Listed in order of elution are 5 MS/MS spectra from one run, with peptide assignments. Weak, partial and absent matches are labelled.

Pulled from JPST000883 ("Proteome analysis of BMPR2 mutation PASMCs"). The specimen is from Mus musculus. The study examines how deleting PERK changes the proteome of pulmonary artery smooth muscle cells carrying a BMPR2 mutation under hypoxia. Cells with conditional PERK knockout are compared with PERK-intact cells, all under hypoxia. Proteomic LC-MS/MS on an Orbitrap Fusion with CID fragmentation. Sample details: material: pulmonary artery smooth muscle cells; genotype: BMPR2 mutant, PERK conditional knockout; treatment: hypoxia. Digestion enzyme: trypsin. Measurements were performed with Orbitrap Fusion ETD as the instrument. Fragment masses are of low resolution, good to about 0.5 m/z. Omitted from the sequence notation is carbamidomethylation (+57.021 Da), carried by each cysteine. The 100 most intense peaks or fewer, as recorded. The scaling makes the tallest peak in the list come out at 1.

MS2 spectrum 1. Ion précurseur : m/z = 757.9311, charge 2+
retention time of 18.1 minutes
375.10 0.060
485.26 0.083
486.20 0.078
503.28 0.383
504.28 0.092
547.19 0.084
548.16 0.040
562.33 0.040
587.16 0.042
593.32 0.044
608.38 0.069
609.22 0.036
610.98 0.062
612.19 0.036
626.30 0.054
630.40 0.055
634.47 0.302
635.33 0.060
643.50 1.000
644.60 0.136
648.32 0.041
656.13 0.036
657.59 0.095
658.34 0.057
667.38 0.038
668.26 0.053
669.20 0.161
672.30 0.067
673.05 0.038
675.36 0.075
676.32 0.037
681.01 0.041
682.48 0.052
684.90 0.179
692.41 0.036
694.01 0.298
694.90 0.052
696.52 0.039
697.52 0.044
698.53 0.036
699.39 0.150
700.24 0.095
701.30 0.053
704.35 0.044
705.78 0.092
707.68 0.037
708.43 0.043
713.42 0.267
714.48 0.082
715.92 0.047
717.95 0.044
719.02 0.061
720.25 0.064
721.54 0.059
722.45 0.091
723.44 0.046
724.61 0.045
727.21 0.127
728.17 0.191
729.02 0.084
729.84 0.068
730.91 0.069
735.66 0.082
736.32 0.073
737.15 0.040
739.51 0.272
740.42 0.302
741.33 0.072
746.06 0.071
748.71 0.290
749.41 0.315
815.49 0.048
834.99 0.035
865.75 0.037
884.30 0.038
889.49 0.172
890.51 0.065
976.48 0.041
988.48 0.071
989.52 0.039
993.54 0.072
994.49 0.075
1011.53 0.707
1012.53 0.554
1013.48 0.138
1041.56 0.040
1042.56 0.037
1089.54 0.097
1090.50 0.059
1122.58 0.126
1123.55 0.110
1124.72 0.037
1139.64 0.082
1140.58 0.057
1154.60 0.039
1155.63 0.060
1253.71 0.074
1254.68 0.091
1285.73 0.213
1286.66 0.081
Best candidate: VFKQPSKPEIVN[Deamidated]K
Estimated probability: 0.90
Peaks accounted for: {"375.10": "b3", "485.26": "b4-H2O", "503.28": "b4", "504.28": "b4 isotope", "669.20": "b6-H2O", "684.90": "b12^2+", "748.71": "prec-H2O^2+", "815.49": "b7", "994.49": "y9-H2O", "1012.53": "y9", "1013.48": "y9 isotope", "1041.56": "b9", "1122.58": "y10-H2O", "1123.55": "y10-H2O isotope", "1154.60": "b10", "1253.71": "b11"}

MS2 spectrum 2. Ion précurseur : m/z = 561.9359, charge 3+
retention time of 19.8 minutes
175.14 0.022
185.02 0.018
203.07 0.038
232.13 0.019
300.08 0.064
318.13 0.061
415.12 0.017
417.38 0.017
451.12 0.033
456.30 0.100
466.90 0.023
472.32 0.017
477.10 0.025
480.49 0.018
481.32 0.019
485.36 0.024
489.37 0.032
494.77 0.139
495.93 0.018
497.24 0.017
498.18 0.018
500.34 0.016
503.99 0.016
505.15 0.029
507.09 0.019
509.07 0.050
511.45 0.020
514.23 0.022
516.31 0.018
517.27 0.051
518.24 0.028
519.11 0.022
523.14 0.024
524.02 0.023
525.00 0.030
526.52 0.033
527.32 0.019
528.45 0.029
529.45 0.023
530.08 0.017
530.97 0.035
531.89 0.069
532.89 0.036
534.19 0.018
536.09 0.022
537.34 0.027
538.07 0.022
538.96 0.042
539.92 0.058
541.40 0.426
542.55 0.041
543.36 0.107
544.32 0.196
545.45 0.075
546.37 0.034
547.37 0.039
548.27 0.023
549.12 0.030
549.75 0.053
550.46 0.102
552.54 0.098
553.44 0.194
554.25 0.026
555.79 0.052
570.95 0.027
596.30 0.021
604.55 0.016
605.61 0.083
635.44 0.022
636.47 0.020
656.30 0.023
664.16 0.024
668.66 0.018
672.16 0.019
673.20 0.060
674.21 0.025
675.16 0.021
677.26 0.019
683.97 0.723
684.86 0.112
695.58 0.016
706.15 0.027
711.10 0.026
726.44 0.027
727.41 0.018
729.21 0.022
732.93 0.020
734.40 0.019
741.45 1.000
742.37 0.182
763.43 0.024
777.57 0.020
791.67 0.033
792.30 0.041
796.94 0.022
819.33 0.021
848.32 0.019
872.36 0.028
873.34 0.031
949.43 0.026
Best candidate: TTDPETQVTLHNN[Deamidated]GR
Estimated probability: 0.75
Not ruled out: TTDPETQVTLHN[Deamidated]NGR, probability 0.15
Same sequence; the site is what is uncertain.
Peaks accounted for (best match): {"203.07": "b2", "318.13": "b3", "456.30": "y8^2+ or y12^3+", "494.77": "y13^3+", "544.32": "b5", "545.45": "b5 isotope", "683.97": "y12^2+", "741.45": "y13^2+", "872.36": "b8"}

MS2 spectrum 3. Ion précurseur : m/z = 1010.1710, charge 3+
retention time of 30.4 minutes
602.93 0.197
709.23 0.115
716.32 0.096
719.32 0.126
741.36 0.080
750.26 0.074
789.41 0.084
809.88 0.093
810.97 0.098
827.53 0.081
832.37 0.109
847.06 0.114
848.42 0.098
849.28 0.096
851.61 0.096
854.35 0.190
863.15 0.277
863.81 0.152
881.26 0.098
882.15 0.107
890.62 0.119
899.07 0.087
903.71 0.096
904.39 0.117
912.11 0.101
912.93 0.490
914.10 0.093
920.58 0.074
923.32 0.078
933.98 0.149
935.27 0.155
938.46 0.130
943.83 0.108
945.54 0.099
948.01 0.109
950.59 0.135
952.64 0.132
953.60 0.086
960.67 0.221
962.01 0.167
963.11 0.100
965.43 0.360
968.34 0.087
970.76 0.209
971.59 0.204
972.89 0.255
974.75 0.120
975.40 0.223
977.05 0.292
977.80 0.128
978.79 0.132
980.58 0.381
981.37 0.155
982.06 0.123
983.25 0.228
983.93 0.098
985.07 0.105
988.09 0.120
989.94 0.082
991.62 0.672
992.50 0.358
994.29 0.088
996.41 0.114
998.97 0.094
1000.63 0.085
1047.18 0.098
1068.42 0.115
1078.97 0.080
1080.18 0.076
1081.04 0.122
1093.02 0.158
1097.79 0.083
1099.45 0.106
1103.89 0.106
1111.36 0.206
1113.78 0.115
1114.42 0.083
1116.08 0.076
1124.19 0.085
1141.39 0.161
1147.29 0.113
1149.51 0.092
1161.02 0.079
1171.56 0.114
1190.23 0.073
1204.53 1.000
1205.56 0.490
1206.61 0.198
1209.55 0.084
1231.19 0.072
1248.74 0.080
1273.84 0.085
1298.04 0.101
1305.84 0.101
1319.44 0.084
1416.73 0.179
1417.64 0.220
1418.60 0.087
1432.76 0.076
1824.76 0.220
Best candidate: SHNVNSHAATTQYANGAVPAGQAANIVAHR with an M+1 precursor
Estimated probability: 0.65
Not ruled out: SHNVNSHAATTQYAN[Deamidated]GAVPAGQAANIVAHR, probability 0.05
Either deamidation, or the instrument picked a heavier isotope.
Peaks accounted for (best match): {"709.23": "y6", "716.32": "y15^2+", "750.26": "b23^3+", "827.53": "b16^2+", "851.61": "y8", "863.15": "b17^2+", "890.62": "y18^2+", "1204.53": "y12", "1205.56": "y12 isotope", "1248.74": "b12", "1273.84": "b26^2+"}

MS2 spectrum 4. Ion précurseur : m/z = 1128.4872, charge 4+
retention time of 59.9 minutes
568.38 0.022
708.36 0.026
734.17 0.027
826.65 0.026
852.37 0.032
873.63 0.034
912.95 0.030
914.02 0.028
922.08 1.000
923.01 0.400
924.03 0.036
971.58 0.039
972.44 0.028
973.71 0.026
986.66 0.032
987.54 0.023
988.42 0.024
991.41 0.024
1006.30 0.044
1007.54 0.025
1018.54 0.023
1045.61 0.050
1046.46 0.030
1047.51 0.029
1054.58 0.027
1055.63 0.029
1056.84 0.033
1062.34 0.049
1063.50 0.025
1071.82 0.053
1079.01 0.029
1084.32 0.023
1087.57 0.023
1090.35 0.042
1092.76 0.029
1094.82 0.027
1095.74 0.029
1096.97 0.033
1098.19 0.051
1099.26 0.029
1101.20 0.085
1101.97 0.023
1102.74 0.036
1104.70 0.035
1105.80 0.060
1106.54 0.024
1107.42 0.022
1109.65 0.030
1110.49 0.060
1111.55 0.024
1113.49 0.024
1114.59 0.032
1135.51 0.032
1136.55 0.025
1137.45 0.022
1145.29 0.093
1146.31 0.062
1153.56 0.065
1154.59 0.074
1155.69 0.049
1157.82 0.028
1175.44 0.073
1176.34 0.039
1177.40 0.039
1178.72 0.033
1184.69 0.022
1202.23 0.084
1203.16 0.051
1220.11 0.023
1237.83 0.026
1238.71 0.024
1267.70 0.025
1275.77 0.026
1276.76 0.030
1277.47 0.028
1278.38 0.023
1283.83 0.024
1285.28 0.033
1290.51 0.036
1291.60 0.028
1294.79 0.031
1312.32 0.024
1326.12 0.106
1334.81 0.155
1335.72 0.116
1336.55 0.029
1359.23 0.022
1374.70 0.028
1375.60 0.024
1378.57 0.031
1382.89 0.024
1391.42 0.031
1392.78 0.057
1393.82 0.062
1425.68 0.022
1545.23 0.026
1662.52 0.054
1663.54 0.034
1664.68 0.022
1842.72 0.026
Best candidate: QCACAEDQVLDTDGVTCLANPSYVPPPQCQPGEFACANNR with an M+1 precursor
Estimated probability: 0.80
Peaks accounted for: {"852.37": "y7", "922.08": "y16^2+", "1062.34": "b9", "1063.50": "b9 isotope", "1135.51": "y10", "1136.55": "y10 isotope", "1145.29": "y20^2+", "1175.44": "b10", "1176.34": "b10 isotope", "1202.23": "y21^2+", "1290.51": "b11", "1291.60": "b11 isotope", "1334.81": "b24^2+", "1391.42": "b12", "1662.52": "b15", "1663.54": "b15 isotope", "1842.72": "y16"}

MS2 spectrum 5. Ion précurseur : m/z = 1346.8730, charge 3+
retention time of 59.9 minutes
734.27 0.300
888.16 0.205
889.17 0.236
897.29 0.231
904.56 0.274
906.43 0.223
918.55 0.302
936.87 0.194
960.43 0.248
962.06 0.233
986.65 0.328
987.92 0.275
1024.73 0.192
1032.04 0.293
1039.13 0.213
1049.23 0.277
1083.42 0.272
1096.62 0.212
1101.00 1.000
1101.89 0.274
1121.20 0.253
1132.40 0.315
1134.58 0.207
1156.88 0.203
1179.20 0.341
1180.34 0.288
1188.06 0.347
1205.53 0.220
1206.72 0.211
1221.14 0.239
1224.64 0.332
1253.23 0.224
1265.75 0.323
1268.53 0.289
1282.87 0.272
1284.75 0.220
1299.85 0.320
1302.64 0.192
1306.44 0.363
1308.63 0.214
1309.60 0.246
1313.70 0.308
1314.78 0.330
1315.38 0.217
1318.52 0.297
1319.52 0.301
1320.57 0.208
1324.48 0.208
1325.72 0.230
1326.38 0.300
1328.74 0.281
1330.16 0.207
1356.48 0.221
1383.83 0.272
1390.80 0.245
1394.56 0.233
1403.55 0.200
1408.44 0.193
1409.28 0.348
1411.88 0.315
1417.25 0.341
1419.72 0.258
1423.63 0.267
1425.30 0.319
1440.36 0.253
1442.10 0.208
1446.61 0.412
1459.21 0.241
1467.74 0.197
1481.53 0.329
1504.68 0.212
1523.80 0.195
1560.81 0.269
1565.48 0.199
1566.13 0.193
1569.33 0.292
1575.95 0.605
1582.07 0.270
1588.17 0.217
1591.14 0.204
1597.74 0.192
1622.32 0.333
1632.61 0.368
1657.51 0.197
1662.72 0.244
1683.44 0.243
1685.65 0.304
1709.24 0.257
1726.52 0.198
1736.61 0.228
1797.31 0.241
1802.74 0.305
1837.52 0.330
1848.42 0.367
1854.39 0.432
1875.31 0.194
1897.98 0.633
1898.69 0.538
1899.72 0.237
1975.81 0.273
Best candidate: NSSANNWDTGFGHPQAYQGPATGDDDEWDEDWDDPK with an M+1 precursor
Estimated probability: 0.45
Peaks accounted for: {"889.17": "b8", "904.56": "y7", "1032.04": "y18^2+", "1101.00": "b21^2+", "1205.53": "y9", "1206.72": "y9 isotope", "1325.72": "y23^2+", "1417.25": "b27^2+", "1632.61": "y29^2+ or b30^2+", "1736.61": "y14", "1837.52": "y15", "1875.31": "y33^2+", "1897.98": "b34^2+", "1975.81": "b18"}